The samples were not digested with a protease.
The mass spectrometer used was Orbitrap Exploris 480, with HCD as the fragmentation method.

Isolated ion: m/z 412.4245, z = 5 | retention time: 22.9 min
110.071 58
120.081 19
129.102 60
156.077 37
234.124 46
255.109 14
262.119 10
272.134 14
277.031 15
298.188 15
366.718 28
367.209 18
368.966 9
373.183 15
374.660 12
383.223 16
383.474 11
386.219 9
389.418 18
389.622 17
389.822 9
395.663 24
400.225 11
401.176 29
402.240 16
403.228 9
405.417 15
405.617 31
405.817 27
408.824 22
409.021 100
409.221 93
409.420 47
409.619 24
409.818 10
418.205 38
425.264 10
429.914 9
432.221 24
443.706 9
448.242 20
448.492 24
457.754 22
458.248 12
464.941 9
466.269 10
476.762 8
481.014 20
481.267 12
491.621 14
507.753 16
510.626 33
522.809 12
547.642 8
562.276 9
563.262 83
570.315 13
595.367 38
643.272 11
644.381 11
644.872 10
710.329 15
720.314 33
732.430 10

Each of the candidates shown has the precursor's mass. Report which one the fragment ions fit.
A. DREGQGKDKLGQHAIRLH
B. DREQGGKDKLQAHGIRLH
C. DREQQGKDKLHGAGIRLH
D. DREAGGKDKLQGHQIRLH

It is B, DREQGGKDKLQAHGIRLH. Matching b and y ions: 11 for A, 17 for B, 7 for C and 7 for D.

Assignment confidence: 99%
Labelled peaks: 110.071 = imm(H), 156.077 = y1, 255.109 = b2-NH3, 272.134 = b2, 298.188 = y5++, 366.718 = y6++, 373.183 = a3, 389.418 = y17^5, 389.622 = y17^5 isotope, 389.822 = y17^5 2nd isotope, 401.176 = b3, 402.240 = y7++, 408.824 = precursor-H2O^5, 409.021 = precursor-NH3^5, 409.221 = precursor-NH3^5 isotope, 409.420 = precursor-NH3^5 2nd isotope, 409.619 = precursor-NH3^5 3rd isotope, 425.264 = y3, 429.914 = y11+++, 443.706 = b8++, 457.754 = y8-NH3++, 466.269 = y8++, 491.621 = y13+++, 507.753 = b9++, 510.626 = y14+++, 522.809 = y9++, 595.367 = y5, 643.272 = b6, 732.430 = y6